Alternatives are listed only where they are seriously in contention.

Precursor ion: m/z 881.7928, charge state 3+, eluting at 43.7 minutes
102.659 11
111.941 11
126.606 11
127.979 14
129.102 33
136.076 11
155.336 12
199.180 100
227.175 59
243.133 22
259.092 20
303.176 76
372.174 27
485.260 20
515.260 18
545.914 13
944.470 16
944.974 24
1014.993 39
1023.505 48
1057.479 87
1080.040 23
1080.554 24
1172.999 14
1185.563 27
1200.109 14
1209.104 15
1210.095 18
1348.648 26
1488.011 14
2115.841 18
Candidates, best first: {"LLEELGTGLIQQYKPDSTAAPDQR": 0.90}
Elemental formula: C115H187N31O40
Calculated mass: 2642.3552 Da
Mass error: +0.5 ppm
Organism: Homo sapiens
Observed mass: 2642.357 Da
Order taken from the database: G6-T7, G8-Q12, P15-A20, P21-D22, Q23-R24
Ion assignments:
102.659 11 unassigned
111.941 11 unassigned
126.606 11 unassigned
127.979 14 unassigned
129.102 33 unassigned
136.076 11 Y immonium
155.336 12 unassigned
199.180 100 a2
227.175 59 b2
243.133 22 internal LE
259.092 20 internal EE
303.176 76 y2
372.174 27 internal LEE
485.260 20 b4
515.260 18 y4
545.914 13 unassigned
944.470 16 y17^2
944.974 24 y17^2 13C
1014.993 39 y19-NH3^2
1023.505 48 y19^2
1057.479 87 y10
1080.040 23 y20^2
1080.554 24 unassigned
1172.999 14 unassigned
1185.563 27 y11
1200.109 14 y22-H2O^2
1209.104 15 y22^2
1210.095 18 unassigned
1348.648 26 y12
1488.011 14 unassigned
2115.841 18 unassigned

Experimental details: The sample is from Homo sapiens. Anti-Flag affinity purification from Flag-TMEM216 293FT cell extracts, SDS-PAGE with Coomassie staining, band excision, trypsin digestion, nanoLC-MS/MS on Q Exactive, MASCOT search. The sample: strain: 293FT; material: cells; genotype: Flag-TMEM216 expression; treatment: Flag pull-down, bait TMEM216; extract: anti-Flag affinity eluate, SDS-PAGE gel band. The proteins were cleaved with trypsin. Precursors were fragmented using HCD; instrument: Q Exactive.